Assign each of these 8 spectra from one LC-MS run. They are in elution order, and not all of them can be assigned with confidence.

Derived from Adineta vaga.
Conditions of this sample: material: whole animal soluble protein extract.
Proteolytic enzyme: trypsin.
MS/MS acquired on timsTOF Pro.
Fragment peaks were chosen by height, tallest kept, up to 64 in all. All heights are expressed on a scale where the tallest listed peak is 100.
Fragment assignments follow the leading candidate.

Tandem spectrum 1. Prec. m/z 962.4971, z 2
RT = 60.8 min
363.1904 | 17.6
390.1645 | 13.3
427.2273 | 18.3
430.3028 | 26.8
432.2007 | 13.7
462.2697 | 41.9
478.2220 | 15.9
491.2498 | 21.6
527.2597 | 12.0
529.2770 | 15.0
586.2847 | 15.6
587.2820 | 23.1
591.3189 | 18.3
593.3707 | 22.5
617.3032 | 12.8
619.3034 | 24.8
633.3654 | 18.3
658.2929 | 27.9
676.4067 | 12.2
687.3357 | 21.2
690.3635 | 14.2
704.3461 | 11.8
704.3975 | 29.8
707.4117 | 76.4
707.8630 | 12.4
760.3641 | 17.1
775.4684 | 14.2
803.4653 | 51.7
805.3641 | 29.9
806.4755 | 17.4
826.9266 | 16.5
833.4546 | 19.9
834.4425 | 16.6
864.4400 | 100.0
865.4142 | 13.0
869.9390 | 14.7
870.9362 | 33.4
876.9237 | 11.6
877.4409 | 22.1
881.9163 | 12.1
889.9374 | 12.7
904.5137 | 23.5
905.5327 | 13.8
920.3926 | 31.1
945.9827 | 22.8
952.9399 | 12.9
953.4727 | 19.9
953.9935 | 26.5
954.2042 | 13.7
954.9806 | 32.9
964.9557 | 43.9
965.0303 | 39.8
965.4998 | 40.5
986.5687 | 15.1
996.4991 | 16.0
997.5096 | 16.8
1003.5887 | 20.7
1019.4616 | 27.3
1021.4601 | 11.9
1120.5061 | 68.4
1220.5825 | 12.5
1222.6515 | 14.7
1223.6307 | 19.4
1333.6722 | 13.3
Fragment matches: none made
Shortlist: unidentified

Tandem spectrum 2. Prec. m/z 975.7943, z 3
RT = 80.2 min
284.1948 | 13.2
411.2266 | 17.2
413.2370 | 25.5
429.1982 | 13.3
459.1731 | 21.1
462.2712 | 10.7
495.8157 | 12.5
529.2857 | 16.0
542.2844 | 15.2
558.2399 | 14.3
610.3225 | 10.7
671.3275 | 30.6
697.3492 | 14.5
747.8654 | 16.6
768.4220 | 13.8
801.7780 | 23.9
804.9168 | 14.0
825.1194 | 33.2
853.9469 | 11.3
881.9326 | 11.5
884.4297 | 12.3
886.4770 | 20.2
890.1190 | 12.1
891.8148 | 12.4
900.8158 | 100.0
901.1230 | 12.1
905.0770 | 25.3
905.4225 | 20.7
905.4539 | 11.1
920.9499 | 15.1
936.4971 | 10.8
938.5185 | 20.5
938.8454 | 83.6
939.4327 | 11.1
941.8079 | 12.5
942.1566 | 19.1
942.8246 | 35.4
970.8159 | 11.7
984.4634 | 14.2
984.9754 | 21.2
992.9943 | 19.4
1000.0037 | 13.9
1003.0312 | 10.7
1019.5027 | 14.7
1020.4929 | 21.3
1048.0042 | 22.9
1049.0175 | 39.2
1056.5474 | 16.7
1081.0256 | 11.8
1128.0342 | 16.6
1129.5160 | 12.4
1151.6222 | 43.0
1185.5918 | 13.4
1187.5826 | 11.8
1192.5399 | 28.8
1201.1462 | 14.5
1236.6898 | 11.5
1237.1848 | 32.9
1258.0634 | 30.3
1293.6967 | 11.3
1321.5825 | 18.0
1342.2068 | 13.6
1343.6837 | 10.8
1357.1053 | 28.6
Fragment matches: 1056.5474 y8 | 1185.5918 y9 +E | 1019.5027 y18++ | 1048.0042 y19++ +G | 1128.0342 y20++ +C[Carbamidomethyl] | 1192.5399 y21++ +E | 1321.5825 y23++ +EE | 1357.1053 y24++ +A | 284.1948 b3 +IVA | 413.2370 b4 +E | 542.2844 b5 +E | 671.3275 b6 +E
Shortlist:
1. IVAEEEC[Carbamidomethyl]GAQ[Ammonia-loss]PAATMQAEPYFVDFLR: 20%
2. IVAEEEC[Carbamidomethyl]GAQPAATMQ[Ammonia-loss]AEPYFVDFLR: 15%
The fragments leave the site open.

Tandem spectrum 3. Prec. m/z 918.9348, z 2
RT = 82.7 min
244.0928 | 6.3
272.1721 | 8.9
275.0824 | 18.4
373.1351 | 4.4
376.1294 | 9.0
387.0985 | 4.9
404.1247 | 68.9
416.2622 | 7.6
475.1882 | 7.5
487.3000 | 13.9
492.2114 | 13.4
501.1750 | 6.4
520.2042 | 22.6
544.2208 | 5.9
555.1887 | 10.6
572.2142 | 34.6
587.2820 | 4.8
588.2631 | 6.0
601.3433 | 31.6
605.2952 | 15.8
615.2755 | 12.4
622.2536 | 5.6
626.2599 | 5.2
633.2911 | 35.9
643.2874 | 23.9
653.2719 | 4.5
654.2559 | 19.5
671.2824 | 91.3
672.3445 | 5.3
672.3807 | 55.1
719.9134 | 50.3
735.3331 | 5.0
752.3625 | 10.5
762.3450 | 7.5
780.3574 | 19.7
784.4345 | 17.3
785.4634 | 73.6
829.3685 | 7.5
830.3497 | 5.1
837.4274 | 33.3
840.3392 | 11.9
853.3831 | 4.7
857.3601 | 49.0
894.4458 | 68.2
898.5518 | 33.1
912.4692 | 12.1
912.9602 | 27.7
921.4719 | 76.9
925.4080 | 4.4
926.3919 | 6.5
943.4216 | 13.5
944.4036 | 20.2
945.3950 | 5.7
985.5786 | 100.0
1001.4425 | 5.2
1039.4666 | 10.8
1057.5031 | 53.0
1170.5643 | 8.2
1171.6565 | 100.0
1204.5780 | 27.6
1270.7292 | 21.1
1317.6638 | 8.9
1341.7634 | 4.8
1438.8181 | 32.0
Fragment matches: 272.1721 y2 +PR | 837.4274 y7 | 894.4458 y8 +G | 853.3831 y14++ | 244.0928 b3 +AGD | 373.1351 b4 +E | 520.2042 b5 +F | 633.2911 b6 +L | 780.3574 b7 +F | 615.2755 b6-H2O | 762.3450 b7-H2O | 492.2114 a5 | 605.2952 a6 | 752.3625 a7
Shortlist:
1. AGDEFLFC[Carbamidomethyl]GPGTYFPR isolated at M+3: 85%
Modified residues: carbamidomethylation on C8
Calculated mass: 1832.8192 Da
Backbone bonds with an ion: 9 of 15

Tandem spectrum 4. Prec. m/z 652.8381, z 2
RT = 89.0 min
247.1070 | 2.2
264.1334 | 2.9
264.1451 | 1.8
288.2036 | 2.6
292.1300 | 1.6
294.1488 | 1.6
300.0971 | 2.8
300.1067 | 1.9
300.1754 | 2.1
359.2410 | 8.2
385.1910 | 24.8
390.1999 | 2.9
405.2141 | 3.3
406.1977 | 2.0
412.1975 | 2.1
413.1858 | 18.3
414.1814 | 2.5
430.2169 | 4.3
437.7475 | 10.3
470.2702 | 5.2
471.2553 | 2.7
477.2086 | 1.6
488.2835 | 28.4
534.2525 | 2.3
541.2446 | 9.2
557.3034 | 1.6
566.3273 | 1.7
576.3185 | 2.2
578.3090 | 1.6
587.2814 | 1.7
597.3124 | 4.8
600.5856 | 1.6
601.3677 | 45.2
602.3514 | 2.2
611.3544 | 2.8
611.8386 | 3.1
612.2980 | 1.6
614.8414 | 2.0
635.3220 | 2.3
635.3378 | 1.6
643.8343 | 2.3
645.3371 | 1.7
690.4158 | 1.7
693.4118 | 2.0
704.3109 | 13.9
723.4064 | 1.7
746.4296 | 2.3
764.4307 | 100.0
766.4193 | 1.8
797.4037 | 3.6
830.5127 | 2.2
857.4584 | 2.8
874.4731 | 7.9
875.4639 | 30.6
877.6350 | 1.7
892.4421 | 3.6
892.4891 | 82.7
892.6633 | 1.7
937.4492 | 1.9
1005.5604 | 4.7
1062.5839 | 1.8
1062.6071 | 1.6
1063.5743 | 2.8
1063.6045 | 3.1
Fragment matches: 288.2036 y2 +IR | 359.2410 y3 +A | 488.2835 y4 +E | 601.3677 y5 +L | 764.4307 y6 +Y | 892.4891 y7 +Q | 413.1858 b4 | 541.2446 b5 +Q | 704.3109 b6 +Y | 470.2702 y4-H2O | 471.2553 y4-NH3 | 874.4731 y7-H2O | 875.4639 y7-NH3 | 437.7475 y7-H2O++ | 385.1910 a4 | 643.8343 precursor-H2O++ | 264.1334 internal QY-CO | 292.1300 internal QY | 405.2141 internal IQY | 406.1977 internal YLE | 534.2525 internal QYLE
Shortlist:
1. C[Pyro-carbamidomethyl]VGIQYLEAIR: 70%

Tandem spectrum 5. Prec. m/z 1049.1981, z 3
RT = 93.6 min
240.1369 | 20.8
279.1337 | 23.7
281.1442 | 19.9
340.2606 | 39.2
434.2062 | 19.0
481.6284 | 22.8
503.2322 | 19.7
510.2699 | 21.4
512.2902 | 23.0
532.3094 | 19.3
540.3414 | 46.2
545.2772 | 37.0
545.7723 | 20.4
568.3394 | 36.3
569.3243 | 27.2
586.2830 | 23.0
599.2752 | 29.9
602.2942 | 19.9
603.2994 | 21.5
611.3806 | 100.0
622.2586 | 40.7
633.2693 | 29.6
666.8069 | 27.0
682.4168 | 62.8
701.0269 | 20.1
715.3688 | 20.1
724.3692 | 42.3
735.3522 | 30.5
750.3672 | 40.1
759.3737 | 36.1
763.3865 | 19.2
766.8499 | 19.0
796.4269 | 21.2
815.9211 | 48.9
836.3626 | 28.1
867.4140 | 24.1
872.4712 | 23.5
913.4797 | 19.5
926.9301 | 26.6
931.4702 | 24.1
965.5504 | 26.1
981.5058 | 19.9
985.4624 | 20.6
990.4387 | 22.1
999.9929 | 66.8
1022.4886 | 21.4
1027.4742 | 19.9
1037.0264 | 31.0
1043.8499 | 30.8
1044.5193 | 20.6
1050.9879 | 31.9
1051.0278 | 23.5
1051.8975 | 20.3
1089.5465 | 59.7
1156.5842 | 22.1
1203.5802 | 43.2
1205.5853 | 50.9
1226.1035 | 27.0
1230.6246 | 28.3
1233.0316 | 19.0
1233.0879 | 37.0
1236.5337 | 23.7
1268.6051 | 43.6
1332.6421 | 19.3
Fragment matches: none made
Shortlist: none found

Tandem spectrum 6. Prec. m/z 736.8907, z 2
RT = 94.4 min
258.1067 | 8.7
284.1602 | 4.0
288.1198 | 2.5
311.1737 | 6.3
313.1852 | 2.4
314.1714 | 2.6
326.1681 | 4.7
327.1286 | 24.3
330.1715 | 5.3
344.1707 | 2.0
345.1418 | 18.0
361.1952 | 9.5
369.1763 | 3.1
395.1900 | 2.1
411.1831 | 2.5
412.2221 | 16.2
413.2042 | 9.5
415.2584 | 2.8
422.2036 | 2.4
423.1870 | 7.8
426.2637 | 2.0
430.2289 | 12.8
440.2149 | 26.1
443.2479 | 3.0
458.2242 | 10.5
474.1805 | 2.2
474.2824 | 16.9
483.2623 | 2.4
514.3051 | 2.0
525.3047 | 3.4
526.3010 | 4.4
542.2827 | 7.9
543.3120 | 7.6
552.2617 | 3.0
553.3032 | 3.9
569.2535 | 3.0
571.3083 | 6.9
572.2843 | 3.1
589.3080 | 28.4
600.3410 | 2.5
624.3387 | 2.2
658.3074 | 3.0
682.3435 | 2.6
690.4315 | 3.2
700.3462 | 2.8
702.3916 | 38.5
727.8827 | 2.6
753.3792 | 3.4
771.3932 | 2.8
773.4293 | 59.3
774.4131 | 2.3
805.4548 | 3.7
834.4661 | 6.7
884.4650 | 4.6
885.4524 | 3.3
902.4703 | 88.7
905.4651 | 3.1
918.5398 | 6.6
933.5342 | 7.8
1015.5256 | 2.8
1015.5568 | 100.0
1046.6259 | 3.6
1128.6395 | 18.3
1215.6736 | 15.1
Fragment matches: none made
Shortlist: none found

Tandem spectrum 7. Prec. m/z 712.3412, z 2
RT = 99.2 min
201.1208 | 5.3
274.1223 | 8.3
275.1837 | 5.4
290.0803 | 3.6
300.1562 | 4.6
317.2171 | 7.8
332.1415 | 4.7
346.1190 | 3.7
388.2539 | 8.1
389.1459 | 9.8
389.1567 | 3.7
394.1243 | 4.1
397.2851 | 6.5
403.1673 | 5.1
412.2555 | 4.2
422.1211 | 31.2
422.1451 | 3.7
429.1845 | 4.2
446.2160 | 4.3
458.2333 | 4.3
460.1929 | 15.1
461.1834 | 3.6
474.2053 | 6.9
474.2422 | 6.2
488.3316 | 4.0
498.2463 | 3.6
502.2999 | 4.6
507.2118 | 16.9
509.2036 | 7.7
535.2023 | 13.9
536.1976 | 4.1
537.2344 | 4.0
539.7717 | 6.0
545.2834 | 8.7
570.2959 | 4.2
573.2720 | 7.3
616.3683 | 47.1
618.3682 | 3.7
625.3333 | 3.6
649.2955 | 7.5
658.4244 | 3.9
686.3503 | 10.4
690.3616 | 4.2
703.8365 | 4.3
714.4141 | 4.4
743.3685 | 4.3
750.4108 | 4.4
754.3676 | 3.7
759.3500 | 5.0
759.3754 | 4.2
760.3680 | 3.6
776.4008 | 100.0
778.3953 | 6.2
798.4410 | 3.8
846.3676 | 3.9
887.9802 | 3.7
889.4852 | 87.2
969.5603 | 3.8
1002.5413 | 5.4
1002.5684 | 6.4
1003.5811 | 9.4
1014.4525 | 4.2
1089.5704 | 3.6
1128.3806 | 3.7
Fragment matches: 317.2171 y3 +LGK | 388.2539 y4 +A | 616.3683 y6 +EV | 776.4008 y7 +C[Carbamidomethyl] | 889.4852 y8 +L | 1002.5684 y9 +L | 422.1211 b3 +C[Pyro-carbamidomethyl]FM | 535.2023 b4 +L | 759.3754 y7-NH3 | 394.1243 a3 | 507.2118 a4 | 703.8365 precursor-NH3++ | 274.1223 internal LC[Carbamidomethyl] | 290.0803 internal C[Carbamidomethyl]E | 300.1562 internal EVA | 403.1673 internal LC[Carbamidomethyl]E
Shortlist:
1. C[Pyro-carbamidomethyl]FMLLC[Carbamidomethyl]EVALGK: 70%

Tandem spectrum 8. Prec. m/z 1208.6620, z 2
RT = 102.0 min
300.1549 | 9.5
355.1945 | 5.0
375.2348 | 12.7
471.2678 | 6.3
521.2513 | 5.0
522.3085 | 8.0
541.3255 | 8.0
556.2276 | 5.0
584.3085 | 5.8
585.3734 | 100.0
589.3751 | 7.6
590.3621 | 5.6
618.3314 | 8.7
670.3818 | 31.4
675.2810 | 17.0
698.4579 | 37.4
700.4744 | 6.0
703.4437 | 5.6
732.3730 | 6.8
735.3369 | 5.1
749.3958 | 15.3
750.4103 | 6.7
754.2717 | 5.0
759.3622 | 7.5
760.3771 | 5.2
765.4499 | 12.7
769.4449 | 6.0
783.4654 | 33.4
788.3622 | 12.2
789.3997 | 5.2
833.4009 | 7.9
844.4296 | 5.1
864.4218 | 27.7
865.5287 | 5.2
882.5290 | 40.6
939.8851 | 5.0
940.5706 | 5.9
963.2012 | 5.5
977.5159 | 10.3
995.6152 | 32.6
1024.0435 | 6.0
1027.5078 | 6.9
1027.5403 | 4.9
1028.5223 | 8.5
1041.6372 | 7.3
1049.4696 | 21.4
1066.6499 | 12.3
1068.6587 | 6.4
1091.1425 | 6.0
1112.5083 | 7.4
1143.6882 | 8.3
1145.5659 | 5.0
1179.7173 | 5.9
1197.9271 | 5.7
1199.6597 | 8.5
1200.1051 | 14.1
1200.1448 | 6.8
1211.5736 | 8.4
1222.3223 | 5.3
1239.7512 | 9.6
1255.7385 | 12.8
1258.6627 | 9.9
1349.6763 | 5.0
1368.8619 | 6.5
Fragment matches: 375.2348 y3 +SLR | 589.3751 y5 +LT | 749.3958 y6 +C[Carbamidomethyl] | 864.4218 y7 +D | 977.5159 y8 +L | 1349.6763 y12 | 541.3255 b6 | 670.3818 b7 +E | 783.4654 b8 +I | 882.5290 b9 +V | 995.6152 b10 +L | 1066.6499 b11 +A | 732.3730 y6-NH3 | 765.4499 b8-H2O | 1199.6597 precursor-NH3++ | 300.1549 internal GLE
Shortlist:
1. SAVLGLEIVLADGSLLDC[Carbamidomethyl]LTSLR isolated at M+1: 99%
Modified residues: carbamidomethylation on C18
Calculated mass: 2414.3091 Da
Backbone bonds with an ion: 11 of 22